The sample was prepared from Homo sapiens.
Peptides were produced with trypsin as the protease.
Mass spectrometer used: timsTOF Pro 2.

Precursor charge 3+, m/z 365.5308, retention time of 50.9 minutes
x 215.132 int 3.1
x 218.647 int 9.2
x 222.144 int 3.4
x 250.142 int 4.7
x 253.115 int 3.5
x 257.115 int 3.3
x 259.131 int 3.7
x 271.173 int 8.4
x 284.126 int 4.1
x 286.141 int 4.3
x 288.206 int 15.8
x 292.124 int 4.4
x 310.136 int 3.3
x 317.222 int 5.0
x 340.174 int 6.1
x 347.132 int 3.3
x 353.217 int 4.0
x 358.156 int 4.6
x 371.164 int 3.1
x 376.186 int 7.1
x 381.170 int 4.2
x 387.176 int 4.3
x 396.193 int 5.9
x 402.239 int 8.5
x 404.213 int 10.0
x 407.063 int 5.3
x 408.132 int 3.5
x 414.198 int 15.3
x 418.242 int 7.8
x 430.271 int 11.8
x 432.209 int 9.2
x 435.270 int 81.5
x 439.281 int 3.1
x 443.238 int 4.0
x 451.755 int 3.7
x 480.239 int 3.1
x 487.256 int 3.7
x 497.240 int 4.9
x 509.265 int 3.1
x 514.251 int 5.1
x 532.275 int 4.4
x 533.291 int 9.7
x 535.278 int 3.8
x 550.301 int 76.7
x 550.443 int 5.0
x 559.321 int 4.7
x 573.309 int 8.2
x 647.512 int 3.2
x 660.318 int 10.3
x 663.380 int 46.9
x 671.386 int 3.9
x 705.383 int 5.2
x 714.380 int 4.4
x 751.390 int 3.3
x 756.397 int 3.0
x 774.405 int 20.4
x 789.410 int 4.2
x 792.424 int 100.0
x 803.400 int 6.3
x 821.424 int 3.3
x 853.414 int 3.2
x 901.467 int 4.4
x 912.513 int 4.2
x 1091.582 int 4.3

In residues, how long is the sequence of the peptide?
The peptide has 9 residues.

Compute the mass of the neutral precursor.
1093.571 Da, where the mass equals 3 times (m/z − 1.00728).

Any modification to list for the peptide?
No, nothing to report.

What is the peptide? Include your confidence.
SSKELDFLR 99%

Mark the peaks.
y6 (792.424); y3 (435.270); y4 (550.301); y5 (663.380); y6-H2O (774.405); y2 (288.206); b4-H2O (414.198); b6 (660.318); a4 (404.213); b4 (432.209); y2-NH3 (271.173); y3-NH3 (418.242); int LDF (376.186); b3-NH3 (286.141); y7-H2O(2+) (451.755)